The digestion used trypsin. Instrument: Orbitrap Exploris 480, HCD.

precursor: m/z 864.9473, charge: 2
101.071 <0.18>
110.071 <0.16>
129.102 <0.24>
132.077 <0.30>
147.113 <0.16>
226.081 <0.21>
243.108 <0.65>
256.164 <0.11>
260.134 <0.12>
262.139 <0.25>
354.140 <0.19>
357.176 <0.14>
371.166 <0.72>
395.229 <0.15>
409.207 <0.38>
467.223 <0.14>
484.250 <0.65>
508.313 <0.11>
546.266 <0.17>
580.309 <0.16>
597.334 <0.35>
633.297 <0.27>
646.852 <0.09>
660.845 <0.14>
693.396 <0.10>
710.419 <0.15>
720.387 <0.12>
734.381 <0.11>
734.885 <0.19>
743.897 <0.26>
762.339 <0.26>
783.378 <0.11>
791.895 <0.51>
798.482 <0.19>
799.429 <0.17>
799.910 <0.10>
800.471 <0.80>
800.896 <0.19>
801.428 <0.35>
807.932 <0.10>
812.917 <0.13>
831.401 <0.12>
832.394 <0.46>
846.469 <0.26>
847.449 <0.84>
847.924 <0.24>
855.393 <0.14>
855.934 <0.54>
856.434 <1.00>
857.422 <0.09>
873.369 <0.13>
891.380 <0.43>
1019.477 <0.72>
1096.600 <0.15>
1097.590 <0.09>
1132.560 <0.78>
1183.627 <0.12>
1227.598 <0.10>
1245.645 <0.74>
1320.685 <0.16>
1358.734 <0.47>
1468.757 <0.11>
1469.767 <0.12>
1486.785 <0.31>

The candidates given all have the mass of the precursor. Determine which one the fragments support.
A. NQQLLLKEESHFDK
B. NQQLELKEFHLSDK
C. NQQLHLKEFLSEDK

A, peptide NQQLLLKEESHFDK. Counting the matched b and y ions gives 25 for A, 12 for B and 12 for C.

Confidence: very high
Fragment ions:
- 101.071: imm(Q)
- 110.071: imm(H)
- 129.102: y1-H2O
- 147.113: y1
- 226.081: b2-NH3
- 243.108: b2
- 262.139: y2
- 354.140: b3-NH3
- 371.166: b3
- 409.207: y3
- 467.223: b4-NH3
- 484.250: b4
- 546.266: y4
- 580.309: b5-NH3
- 597.334: b5
- 633.297: y5
- 660.845: b11^2
- 693.396: b6-NH3
- 710.419: b6
- 734.381: b12^2
- 734.885: y12-H2O^2
- 743.897: y12^2
- 762.339: y6
- 783.378: b13-NH3^2
- 791.895: b13^2
- 807.932: y13^2
- 855.934: precursor-H2O^2
- 856.434: precursor-NH3^2
- 873.369: y7-H2O
- 891.380: y7
- 1019.477: y8
- 1096.600: b9
- 1132.560: y9
- 1183.627: b10
- 1245.645: y10
- 1320.685: b11
- 1358.734: y11
- 1469.767: y12-NH3
- 1486.785: y12